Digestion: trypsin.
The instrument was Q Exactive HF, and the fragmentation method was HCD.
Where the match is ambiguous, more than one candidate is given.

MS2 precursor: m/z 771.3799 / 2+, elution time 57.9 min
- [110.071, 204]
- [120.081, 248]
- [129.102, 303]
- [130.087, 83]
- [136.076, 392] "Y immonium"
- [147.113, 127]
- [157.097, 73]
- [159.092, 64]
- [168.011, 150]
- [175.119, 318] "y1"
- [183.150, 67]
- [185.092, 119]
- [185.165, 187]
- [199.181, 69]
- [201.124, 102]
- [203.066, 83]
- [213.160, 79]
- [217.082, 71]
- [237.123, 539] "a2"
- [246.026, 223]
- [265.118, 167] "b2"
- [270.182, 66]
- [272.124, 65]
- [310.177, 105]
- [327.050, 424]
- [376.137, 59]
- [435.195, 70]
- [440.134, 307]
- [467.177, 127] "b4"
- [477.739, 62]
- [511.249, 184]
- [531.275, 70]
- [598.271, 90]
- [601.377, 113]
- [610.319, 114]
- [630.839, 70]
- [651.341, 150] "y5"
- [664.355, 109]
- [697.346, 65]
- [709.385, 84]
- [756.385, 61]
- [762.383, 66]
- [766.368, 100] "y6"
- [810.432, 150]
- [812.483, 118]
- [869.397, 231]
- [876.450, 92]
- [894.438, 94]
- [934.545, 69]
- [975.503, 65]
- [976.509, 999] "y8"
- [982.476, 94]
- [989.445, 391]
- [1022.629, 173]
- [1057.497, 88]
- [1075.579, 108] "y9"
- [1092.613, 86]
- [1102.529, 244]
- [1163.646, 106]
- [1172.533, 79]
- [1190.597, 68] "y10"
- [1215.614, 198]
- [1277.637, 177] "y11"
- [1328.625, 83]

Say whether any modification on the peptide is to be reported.
No modification to report.

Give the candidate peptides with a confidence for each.
TYSDVPLDVYVDR, 99%